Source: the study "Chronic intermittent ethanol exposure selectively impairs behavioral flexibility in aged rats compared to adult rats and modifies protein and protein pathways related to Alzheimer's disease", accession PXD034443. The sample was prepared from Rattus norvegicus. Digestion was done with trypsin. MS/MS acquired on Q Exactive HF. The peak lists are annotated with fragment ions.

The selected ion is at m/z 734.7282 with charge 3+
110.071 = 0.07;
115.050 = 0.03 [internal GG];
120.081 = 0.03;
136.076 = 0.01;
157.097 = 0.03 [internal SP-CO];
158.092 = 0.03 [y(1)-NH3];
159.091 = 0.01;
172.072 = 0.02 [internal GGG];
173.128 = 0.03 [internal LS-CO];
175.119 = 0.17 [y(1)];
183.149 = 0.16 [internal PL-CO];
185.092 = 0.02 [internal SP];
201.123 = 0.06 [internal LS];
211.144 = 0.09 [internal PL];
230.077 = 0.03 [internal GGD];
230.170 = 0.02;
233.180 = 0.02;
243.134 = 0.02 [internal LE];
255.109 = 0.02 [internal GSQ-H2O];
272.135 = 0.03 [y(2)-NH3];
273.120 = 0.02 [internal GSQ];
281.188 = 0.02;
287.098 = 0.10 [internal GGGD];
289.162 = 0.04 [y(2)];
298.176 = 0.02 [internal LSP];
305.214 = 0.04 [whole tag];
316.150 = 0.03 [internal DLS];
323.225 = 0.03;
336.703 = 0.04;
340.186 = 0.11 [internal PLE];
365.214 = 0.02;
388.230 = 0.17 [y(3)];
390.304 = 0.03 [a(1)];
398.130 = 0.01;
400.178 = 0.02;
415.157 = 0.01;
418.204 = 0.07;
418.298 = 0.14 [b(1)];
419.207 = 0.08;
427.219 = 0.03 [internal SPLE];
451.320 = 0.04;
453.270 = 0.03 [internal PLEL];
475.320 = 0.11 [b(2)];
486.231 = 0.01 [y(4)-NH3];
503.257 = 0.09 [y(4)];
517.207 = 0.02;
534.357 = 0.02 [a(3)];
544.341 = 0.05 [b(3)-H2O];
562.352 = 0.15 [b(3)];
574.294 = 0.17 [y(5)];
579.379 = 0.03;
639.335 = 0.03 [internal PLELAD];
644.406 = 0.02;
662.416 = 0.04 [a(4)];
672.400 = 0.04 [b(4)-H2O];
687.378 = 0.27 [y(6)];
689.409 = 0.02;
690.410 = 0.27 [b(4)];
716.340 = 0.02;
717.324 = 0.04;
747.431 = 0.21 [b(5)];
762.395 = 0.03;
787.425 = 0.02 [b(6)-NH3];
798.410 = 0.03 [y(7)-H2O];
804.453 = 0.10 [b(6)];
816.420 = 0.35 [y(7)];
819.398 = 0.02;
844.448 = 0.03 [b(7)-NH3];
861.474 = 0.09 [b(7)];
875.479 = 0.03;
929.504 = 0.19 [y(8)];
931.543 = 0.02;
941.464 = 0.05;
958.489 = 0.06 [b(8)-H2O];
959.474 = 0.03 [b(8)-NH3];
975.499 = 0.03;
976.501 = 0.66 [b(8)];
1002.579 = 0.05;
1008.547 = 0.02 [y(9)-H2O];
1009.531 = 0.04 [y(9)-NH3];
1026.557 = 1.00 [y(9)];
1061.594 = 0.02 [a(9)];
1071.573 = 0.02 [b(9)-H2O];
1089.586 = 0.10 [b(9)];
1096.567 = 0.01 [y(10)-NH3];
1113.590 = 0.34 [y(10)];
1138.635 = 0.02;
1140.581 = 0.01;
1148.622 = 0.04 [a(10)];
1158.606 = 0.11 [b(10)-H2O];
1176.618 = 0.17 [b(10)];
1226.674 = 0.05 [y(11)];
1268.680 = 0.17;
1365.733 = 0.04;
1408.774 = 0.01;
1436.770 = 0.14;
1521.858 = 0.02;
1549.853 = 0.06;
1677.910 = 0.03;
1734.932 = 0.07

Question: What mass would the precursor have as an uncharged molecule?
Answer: 2201.163 Da [(m/z − 1.00728) × 3].

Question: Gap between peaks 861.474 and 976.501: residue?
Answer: The two peaks differ by 115.027; this matches aspartate (D), residue mass 115.027.

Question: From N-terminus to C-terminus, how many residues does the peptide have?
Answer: Residues: 19.

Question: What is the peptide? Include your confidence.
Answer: [TMTpro]-LGSQGGGDLSPLELADVNR - 0.99

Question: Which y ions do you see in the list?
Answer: y1, y2, y3, y4, y5, y6, y7, y8, y9, y10 and y11.

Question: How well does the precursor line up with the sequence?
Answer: Expected m/z 734.7277; deviation +0.7 ppm.

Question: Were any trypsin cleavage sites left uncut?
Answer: Missed cleavages: none.